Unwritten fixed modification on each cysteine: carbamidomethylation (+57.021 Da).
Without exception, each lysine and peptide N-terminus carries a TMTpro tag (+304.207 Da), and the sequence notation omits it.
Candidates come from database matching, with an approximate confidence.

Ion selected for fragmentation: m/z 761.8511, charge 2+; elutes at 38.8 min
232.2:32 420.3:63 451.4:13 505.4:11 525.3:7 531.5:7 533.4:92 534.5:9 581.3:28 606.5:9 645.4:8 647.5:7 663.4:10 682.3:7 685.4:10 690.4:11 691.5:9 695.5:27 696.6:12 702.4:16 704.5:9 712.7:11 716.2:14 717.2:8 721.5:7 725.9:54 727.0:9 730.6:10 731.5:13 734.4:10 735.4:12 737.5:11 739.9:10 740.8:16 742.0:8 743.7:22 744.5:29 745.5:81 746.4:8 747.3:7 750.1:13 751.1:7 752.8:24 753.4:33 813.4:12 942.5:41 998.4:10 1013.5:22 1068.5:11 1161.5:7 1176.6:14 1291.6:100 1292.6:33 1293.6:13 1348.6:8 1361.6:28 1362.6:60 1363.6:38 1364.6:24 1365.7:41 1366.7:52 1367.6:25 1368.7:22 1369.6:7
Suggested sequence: GYCQEAYDGR
Match probability: 99%
Theoretical neutral mass: 1521.6843 Da
Precursor error: +2.2 ppm
Bonds covered: 9 of 9
Precursor neutral mass: 1521.688 Da
Order not shown by the fragments: none
Matched peaks:
- b8, 1291.6
- b5, 942.5
- b8 M+1, 1292.6
- y2, 232.2
- y5, 581.3
- prec-H2O(2+), 752.8
- b6, 1013.5
- b7, 1176.6
- b4, 813.4
- y8, 998.4
- b3, 685.4
- b9, 1348.6
- b2, 525.3
- y9, 1161.5

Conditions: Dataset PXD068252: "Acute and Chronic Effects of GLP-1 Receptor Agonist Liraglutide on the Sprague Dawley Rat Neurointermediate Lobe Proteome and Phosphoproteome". The material is from Rattus norvegicus. Sample details: material: neurointermediate lobe of pituitary; strain: Sprague Dawley; fraction: 10. Cleavage enzyme: trypsin. The mass spectrometer used was Orbitrap Fusion Lumos, with CID as the fragmentation method. MS2 resolution: low (0.5 m/z tolerance).